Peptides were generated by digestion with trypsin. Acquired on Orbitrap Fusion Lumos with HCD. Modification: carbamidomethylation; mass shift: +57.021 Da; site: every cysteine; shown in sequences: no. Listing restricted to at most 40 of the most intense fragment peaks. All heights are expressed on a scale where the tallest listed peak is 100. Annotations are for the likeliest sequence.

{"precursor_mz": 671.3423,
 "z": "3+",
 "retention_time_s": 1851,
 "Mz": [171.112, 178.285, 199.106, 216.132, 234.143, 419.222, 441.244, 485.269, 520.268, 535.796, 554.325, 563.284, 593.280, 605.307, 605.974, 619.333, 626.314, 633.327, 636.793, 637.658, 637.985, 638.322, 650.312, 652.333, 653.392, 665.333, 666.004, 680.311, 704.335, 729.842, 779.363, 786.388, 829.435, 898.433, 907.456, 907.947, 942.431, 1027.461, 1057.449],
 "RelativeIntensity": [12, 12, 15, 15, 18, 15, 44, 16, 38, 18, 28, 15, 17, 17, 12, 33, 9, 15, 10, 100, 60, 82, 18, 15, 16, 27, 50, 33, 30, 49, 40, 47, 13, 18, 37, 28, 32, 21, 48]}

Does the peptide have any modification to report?
Yes. Reportable: a diglycine remnant of ubiquitin on K3.

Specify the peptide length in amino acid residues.
A total of 17 residues.

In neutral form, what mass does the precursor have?
Taking the proton mass 1.00728 off the m/z and then multiplying by 3 gives 2011.005 Da.

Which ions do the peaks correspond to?
y2 +SK (234.14), y4 +AN (419.22), y5 +T (520.27), y6 +V (619.33), y7 +C (779.36), y8 +Y (942.43), y9 +D (1057.45), y10(2+) +K (593.28), y11(2+) +S (636.79), y12(2+) +S (680.31), y13(2+) +V (729.84), y14(2+) +I (786.39), y15(2+) +K[GG] (907.46), y15(3+) (605.31), y16(3+) +P (637.66), b2 +TP (199.11), b3 +K[GG] (441.24), b4 +I (554.33), b5 +V (653.39), b9(2+) (535.80), y2-18 (216.13), y15-18(2+) (898.43), a2 (171.11), p-18(3+) (665.33)

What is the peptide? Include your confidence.
* TPK[GG]IVSSKDYCVTANSK, probability 99%